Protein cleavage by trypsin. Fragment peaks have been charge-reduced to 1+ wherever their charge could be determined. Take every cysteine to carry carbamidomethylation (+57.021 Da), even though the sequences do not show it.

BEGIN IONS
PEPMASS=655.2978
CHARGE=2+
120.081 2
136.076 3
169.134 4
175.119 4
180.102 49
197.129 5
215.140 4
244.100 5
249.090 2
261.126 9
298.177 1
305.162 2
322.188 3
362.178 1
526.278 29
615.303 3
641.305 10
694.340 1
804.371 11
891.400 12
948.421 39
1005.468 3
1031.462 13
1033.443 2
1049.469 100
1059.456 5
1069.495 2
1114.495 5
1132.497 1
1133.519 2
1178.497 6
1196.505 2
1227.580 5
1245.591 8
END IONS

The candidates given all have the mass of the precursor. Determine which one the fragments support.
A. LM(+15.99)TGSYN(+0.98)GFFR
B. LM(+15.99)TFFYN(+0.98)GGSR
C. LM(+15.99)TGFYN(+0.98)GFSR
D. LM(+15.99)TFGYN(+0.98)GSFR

Result: A, LM(+15.99)TGSYN(+0.98)GFFR. Compare the matched b and y ions: 11 for A, 6 for B, 7 for C and 7 for D.

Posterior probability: 99%
Labelled peaks: 1049.469 [y9], 948.421 [y8], 526.278 [y4], 1031.462 [y9-H2O], 891.400 [y7], 804.371 [y6], 641.305 [y5], 261.126 [b2], 1178.497 [y10-H2O], 197.129 [b2-CH4SO], 175.119 [y1], 322.188 [y2], 136.076 [Y immonium], 249.090 [internal M(+15.99)T], 305.162 [y2-NH3], 1196.505 [y10], 120.081 [F immonium], 362.178 [b3], 298.177 [b3-CH4SO]